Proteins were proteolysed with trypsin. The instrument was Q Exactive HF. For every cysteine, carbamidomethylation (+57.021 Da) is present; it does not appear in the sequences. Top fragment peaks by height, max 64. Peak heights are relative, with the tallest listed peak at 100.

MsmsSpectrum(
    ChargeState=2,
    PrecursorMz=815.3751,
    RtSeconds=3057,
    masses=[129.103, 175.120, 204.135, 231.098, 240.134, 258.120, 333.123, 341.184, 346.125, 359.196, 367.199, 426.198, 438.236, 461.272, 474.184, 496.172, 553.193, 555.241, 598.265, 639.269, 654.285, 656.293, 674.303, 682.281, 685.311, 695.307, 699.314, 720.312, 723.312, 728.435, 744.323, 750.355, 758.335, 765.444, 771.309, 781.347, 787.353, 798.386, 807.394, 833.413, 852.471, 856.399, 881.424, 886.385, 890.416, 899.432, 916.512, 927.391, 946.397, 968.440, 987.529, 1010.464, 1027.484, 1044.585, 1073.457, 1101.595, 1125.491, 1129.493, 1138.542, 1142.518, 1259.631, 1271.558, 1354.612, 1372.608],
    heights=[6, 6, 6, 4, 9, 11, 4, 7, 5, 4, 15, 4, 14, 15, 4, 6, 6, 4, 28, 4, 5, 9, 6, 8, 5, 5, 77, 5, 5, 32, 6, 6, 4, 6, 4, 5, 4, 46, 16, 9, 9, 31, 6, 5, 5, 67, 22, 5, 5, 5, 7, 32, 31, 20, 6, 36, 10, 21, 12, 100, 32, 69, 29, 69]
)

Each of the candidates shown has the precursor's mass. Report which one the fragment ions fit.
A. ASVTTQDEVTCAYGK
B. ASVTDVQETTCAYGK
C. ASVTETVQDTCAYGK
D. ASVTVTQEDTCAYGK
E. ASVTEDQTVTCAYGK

E, which is ASVTEDQTVTCAYGK. Count of matched b and y ions: 9 for A, 8 for B, 9 for C, 8 for D and 12 for E.

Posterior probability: 99%
Marked peaks: y1-H2O 129.103 | y2 204.135 | int TE 231.098 | b3-H2O 240.134 | int TCA 333.123 | b4-H2O 341.184 | int TED 346.125 | b4 359.196 | y3 367.199 | y4 438.236 | int TEDQ 474.184 | y5 598.265 | y6-NH3 682.281 | y6 699.314 | y7 798.386 | y8-H2O 881.424 | y8 899.432 | y9-NH3 1010.464 | y9 1027.484 | y10-NH3 1125.491 | y10 1142.518 | y11 1271.558 | y12-H2O 1354.612 | y12 1372.608